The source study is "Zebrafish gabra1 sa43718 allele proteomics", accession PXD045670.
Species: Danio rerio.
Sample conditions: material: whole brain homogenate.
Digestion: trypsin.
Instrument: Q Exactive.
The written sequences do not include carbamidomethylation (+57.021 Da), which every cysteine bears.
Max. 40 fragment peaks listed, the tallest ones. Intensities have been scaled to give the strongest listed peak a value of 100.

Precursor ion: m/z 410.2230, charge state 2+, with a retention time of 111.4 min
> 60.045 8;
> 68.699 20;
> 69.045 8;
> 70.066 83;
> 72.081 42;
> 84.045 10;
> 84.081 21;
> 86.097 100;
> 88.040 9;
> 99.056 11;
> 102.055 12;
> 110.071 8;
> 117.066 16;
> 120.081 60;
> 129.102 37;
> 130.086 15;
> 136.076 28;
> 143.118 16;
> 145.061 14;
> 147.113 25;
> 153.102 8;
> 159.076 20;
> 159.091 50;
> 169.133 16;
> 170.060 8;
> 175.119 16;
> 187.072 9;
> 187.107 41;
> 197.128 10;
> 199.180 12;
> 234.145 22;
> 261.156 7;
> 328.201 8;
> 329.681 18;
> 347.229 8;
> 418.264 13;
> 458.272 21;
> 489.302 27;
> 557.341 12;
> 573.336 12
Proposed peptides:
1. GSWAALSK | 99%
Formula: C37H58N10O11; Precursor mass error: +3.4 ppm; Bonds covered: 6 of 7; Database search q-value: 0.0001; Protein's organism: Danio rerio; Measured neutral mass: 818.431 Da; Order not fixed by the main ion series: G1-S2
Ions assigned:
m/z 86.10: imm. L/I
m/z 159.09: imm. W
m/z 129.10: y1-H2O
m/z 489.30: y5
m/z 147.11: y1
m/z 234.15: y2
m/z 84.08: imm. K-NH3
m/z 329.68: y6-NH3 2+
m/z 117.07: a2
m/z 130.09: y1-NH3
m/z 145.06: b2
m/z 418.26: y4
m/z 60.05: imm. S
m/z 347.23: y3